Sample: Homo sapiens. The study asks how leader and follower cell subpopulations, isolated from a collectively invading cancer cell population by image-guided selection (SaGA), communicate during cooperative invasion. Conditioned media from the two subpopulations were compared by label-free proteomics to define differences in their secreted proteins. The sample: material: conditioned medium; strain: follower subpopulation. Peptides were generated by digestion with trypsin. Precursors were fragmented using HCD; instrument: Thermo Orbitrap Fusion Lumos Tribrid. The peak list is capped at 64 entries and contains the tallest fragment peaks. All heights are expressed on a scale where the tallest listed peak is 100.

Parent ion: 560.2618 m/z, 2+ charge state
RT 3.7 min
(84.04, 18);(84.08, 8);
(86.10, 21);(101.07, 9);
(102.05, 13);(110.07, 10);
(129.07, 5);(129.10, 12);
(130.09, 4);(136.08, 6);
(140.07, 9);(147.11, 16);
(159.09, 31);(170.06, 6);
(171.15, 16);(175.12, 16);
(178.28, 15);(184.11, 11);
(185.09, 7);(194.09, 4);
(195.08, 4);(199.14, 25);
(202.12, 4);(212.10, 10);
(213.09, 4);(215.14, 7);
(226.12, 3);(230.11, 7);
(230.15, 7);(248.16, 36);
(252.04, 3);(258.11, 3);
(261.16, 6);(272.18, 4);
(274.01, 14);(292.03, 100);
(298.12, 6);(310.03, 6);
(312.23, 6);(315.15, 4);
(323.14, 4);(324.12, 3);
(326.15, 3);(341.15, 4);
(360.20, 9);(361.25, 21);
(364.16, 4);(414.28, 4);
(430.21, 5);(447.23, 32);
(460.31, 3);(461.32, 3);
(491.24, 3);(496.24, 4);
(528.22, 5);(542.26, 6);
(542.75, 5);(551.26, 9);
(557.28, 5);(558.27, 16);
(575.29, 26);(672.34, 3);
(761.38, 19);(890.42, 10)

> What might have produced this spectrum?
QTEWQSGQR
Conf.: secure

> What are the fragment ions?
y1 = 175.12, y3 = 360.20, y4 = 447.23, y5 = 575.29, y6 = 761.38, y7 = 890.42, y8^2+ = 496.24, b2 = 230.11, y4-NH3 = 430.21, y5-H2O = 557.28, y5-NH3 = 558.27, b2-H2O = 212.10, b2-NH3 = 213.09, b3-H2O = 341.15, b4-NH3 = 528.22, a1 = 101.07, a2 = 202.12, precursor-H2O^2+ = 551.26, E-H2O immonium = 84.04, E immonium = 102.05, W immonium = 159.09